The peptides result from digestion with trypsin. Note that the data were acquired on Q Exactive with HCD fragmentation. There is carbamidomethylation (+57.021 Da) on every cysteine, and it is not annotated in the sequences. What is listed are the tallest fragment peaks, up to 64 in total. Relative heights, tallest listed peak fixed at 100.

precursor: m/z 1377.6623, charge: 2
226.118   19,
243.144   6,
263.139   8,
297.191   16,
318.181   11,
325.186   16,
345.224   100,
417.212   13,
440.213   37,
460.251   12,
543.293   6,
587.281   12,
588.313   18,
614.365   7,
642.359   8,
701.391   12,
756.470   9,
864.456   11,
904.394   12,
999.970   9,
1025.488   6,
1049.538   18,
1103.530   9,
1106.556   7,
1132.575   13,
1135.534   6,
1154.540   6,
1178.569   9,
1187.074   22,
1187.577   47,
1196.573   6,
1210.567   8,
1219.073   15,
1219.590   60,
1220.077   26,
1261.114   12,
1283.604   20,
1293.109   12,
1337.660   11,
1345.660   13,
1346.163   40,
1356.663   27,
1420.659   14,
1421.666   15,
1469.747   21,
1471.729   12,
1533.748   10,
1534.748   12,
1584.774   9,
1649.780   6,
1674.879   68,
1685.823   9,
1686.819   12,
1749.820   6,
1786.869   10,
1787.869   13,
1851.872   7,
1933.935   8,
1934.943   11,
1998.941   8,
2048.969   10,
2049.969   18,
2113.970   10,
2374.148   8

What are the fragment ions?
* 345.22 = y3
* 460.25 = y4
* 588.31 = y5
* 701.39 = y6
* 864.46 = y7
* 1049.54 = y9
* 1196.57 = y10
* 1283.60 = y11
* 1420.66 = y12
* 1533.75 = y13
* 1749.82 = y15
* 1219.07 = y22(2+)
* 318.18 = b3
* 543.29 = b6
* 642.36 = b7
* 1106.56 = b11
* 1471.73 = b14
* 1132.58 = y10-64
* 1178.57 = y10-18
* 1356.66 = y12-64
* 1469.75 = y13-64
* 1584.77 = y14-64
* 1685.82 = y15-64
* 1786.87 = y16-64
* 1933.94 = y17-64
* 2048.97 = y18-64
* 1187.07 = y22-64(2+)
* 1210.57 = y22-17(2+)
* 614.37 = a7
* 1345.66 = p-64(2+)
* 226.12 = int PAG
* 325.19 = int PAGV
* 440.21 = int PAGVD
* 587.28 = int PAGVDF
* 1187.58 = y22-64(2+) iso1
* 1346.16 = p-64(2+) iso1
* 1421.67 = y12 iso1
* 1534.75 = y13 iso1
* 1686.82 = y15-64 iso1
* 1787.87 = y16-64 iso1
* 1934.94 = y17-64 iso1
* 2049.97 = y18-64 iso1

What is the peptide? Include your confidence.
GIFPAGVDFTTDLHSM[+15.9949]GQYIQDGLR - 0.99